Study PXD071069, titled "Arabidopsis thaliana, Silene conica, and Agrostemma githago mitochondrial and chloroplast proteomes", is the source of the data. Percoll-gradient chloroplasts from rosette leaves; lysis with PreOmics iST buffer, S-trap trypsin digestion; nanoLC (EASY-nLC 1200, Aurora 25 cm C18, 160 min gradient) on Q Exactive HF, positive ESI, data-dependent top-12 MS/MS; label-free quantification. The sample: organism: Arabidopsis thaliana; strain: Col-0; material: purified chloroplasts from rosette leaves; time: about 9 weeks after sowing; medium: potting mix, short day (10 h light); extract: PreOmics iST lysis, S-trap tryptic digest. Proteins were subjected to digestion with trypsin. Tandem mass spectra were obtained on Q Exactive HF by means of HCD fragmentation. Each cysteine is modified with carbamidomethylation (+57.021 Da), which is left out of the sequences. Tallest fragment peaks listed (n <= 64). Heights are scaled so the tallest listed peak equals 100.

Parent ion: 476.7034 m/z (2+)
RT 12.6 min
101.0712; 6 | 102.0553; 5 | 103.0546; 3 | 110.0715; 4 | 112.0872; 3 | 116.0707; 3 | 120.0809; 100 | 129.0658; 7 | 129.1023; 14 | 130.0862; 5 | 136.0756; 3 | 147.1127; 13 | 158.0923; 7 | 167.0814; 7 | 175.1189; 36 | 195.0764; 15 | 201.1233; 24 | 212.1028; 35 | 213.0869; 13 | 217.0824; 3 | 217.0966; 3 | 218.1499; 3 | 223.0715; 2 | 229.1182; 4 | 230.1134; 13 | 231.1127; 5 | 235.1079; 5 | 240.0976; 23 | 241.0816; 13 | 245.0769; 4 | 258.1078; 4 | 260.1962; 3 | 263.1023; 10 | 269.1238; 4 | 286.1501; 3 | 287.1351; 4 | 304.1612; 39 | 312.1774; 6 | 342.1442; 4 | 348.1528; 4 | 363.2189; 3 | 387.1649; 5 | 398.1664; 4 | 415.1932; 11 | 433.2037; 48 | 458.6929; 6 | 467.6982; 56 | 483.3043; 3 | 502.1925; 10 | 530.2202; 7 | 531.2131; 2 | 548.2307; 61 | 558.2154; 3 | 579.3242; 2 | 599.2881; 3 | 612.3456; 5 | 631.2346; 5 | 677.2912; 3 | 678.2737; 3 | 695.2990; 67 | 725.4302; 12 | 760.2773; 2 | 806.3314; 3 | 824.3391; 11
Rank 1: QEFDEER
Estimated probability: 99%
Runners-up: nothing close
Molecular formula: C39H57N11O17 | Monoisotopic mass: 951.3934 Da | Error: -1.2 ppm | Share of listed intensity explained: 72% | Bonds covered: 6 of 6 | Measured neutral mass: 951.392 Da | Order not fixed by the main ion series: none
Fragment matches: immonium F = 120.0809; y5 = 695.2990; y4 = 548.2307; parent-H2O^2 = 467.6982; y3 = 433.2037; y2 = 304.1612; y1 = 175.1189; b2-H2O = 240.0976; b2-NH3 = 241.0816; a2 = 230.1134; y3-H2O = 415.1932; y6 = 824.3391; b4-H2O = 502.1925; int. FD = 263.1023; y4-H2O = 530.2202; y1-NH3 = 158.0923; a1 = 101.0712; immonium E = 102.0553; int. FD-CO = 235.1079; b3-H2O = 387.1649; b5-H2O = 631.2346; b2 = 258.1078; y2-NH3 = 287.1351; y5^2 = 348.1528; int. DE = 245.0769; int. DE-CO = 217.0824; y6-H2O = 806.3314; y2-H2O = 286.1501; immonium R-NH3 = 112.0872; y5-NH3 = 678.2737; y5-H2O = 677.2912; b6-H2O = 760.2773